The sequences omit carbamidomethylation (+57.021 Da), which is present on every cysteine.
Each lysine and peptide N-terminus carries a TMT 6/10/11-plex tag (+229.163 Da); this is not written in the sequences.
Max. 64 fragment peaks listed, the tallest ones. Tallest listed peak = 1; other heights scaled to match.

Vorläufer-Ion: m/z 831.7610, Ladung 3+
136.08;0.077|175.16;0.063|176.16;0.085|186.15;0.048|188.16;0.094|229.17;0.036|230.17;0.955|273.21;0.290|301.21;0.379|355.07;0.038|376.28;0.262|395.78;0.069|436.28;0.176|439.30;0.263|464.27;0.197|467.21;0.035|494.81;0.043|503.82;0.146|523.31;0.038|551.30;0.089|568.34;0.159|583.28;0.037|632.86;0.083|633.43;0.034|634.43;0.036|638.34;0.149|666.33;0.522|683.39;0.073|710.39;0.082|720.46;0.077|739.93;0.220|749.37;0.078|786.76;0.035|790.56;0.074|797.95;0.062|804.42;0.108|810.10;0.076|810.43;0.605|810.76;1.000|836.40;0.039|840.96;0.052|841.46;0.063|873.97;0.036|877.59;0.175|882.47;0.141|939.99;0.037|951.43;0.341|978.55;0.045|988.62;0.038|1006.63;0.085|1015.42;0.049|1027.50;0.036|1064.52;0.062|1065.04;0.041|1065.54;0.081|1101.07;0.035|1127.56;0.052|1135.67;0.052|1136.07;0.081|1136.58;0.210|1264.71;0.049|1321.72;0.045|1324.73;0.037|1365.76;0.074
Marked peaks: {"y1 +K": 376.28, "y3 +GK": 790.56, "y3^2+": 395.78, "y4 +S": 877.59, "y4^2+": 439.30, "y5 +E": 1006.63, "y5^2+": 503.82, "y6 +E": 1135.67, "y6^2+": 568.34, "y7 +E": 1264.71, "y7^2+": 632.86, "y8 +T": 1365.76, "y8^2+": 683.39, "y9^2+ +L": 739.93, "y11^2+ +SD": 840.96, "b1 +A": 301.21, "b2 +Y": 464.27, "b3 +S": 551.30, "b4 +D": 666.33, "b7 +M(+15.99)SD": 1015.42, "y5-H2O": 988.62, "y5-H2O^2+": 494.81, "b5-CH4SO": 749.37, "b6-CH4SO": 836.40, "b7-CH4SO": 951.43, "b8-CH4SO": 1064.52, "a1": 273.21, "a2": 436.28, "a3": 523.31, "a4": 638.34, "parent-CH4SO^3+": 810.43, "imm(Y)": 136.08, "whole tag": 230.17, "parent-CH4SO^3+ isotope": 810.76, "y11^2+ isotope": 841.46}
Suggested sequence: AYSDM(+15.99)SDLTEEESGKK
Posterior probability: 99%
Could also be: none found
Formula: C97[13C]12H176N21[15N]3O39S | Monoisotopic mass: 2492.2561 Da | Mass error: +2.0 ppm | Share of listed intensity explained: 79% | Protein match: Regulator of microtubule dynamics protein 3 (Rmdn3, Q3UJU9) | Organism: Mus musculus | Observed mass: 2492.261 Da | Order not fixed by the main ion series: S6-D7, G14-K15

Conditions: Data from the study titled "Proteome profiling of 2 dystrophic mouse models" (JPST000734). Sample: Mus musculus. The sample: strain: C57BL/6 background; material: tibialis anterior muscle; health: mixed: healthy and Duchenne muscular dystrophy models; time: 16 weeks of age; multiplexed genotypes: wild type, mdx, mdx52 (3 mice each); fraction: IEF fraction 31. The digest was prepared with trypsin. MS/MS on Q Exactive, fragmentation by HCD.